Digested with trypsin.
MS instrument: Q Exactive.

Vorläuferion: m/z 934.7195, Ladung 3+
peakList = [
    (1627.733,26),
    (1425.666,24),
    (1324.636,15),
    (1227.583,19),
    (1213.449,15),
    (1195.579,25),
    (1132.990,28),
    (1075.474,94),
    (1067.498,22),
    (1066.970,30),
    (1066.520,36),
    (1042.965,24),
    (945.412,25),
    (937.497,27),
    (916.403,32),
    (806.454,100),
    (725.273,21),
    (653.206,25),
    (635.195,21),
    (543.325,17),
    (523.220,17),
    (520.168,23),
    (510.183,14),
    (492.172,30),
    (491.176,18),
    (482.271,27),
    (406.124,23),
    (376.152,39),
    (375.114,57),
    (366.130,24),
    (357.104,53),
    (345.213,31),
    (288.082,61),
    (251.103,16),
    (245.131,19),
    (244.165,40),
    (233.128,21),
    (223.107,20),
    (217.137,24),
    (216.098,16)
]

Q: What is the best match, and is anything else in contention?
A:
1. DGDSYDPYDFSDTEEEMPQVHTPK | 99%

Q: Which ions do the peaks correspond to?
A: 806.454 [y7+], 1075.474 [y18++], 288.082 [b3+], 375.114 [b4+], 357.104 [b4-H2O+], 244.165 [y2+], 376.152 [internal YDP], 345.213 [y3+], 1066.970 [y18-NH3++], 1132.990 [y19++], 482.271 [y4+], 937.497 [y8+], 1627.733 [y14+], 1195.579 [y10+], 945.412 [y16++], 653.206 [b6+], 366.130 [internal DSY], 1425.666 [y12+], 520.168 [b5-H2O+], 233.128 [y4-NH3++], 635.195 [b6-H2O+], 725.273 [internal PYDFSD], 223.107 [internal SY-CO], 491.176 [internal DPYD], 523.220 [internal PYDF], 251.103 [internal SY], 1324.636 [y11+]

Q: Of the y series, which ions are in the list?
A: y2, y3, y4, y7, y8, y10, y11, y12, y14, y16, y18 and y19.

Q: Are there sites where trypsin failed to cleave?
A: Zero missed sites.

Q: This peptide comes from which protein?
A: DNA replication licensing factor MCM3 (MCM3, P25205, Homo sapiens), residues 701 to 724.